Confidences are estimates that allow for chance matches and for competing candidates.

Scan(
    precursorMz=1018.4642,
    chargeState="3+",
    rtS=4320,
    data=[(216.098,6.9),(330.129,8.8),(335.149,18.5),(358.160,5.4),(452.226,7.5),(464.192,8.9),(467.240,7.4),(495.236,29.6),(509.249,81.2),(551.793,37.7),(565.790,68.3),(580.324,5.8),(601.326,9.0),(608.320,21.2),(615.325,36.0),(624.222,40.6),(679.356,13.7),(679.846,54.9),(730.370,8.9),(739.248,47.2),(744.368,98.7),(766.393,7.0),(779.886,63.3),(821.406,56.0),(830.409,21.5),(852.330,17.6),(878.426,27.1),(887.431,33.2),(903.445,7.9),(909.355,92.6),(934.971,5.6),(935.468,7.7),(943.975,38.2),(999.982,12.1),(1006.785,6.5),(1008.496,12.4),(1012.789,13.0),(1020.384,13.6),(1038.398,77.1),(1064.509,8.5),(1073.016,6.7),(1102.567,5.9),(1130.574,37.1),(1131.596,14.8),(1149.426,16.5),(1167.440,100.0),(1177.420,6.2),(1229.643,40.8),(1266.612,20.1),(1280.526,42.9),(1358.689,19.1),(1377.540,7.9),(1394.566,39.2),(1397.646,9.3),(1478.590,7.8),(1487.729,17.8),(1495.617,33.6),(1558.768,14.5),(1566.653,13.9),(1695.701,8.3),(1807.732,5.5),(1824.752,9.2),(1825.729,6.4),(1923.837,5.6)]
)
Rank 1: [Gln->pyro-Glu]-QFVHIASHNIVEEATNLEEGLDC[Carbamidomethyl]EC[Carbamidomethyl]R
How sure: confident, 99%
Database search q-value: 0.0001
Taxon: Psylliodes chrysocephalus
Measured neutral mass: 3052.371 Da
Order taken from the database: Q1-H4, C25-R26
Peak labels:
internal TN	216.098
internal EEA	330.129
y2	335.149
internal VEE	358.160
b8^2+	452.226
y3	464.192
a4	467.240
b4	495.236
b9^2+	509.249
b10^2+	565.790
a5	580.324
b5	608.320
b11^2+	615.325
y4	624.222
b6	679.356
b12^2+	679.846
y5	739.248
b13^2+	744.368
b7	766.393
b14^2+	779.886
b15-H2O^2+	821.406
b15^2+	830.409
y6	852.330
b16-H2O^2+	878.426
b16^2+	887.431
b8	903.445
y7	909.355
b17-H2O^2+	934.971
b17-NH3^2+	935.468
b17^2+	943.975
b18-NH3^2+	999.982
b18^2+	1008.496
p-NH3^3+	1012.789
y8-H2O	1020.384
y8	1038.398
b19-NH3^2+	1064.509
b19^2+	1073.016
b10	1130.574
y9-H2O	1149.426
y9	1167.440
b11	1229.643
y10	1280.526
b12	1358.689
y11-NH3	1377.540
y11	1394.566
y12-NH3	1478.590
b13	1487.729
y12	1495.617
b14	1558.768
y13	1566.653
y14	1695.701
y15	1824.752

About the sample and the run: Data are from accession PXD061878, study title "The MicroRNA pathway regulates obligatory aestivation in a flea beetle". The sample under study is from Psylliodes chrysocephalus. Recorded for this sample: material: whole body, adult females (pool of 4). Proteins were digested with trypsin. The instrument was Q Exactive, and the fragmentation method was HCD.